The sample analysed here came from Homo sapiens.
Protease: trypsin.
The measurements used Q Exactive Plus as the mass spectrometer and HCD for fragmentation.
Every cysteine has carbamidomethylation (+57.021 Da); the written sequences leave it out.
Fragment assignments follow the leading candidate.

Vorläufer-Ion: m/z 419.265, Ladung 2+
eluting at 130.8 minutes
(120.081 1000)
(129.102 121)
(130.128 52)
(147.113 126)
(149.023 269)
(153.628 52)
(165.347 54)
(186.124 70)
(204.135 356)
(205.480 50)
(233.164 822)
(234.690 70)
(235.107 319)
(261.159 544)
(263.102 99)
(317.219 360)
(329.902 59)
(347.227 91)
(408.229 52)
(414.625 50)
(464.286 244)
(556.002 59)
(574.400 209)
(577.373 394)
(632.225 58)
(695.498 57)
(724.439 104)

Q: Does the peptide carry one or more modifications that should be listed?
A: No, none to report.

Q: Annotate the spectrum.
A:
120.081: immonium F
129.102: y1-18
147.113: y1
186.124: y2-18
204.135: y2
233.164: a2
261.159: b2
317.219: y3
408.229: int. FIF
464.286: y4
577.373: y5
724.439: y6

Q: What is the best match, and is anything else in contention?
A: {"LFIFLGK": "99%"}

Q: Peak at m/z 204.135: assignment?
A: At m/z 204.135 the ion is y2, which denotes the last 2 residues (GK), charge 1+.

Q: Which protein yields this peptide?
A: Epidermal retinol dehydrogenase 2 (SDR16C5, Q8N3Y7), residues 11 to 17.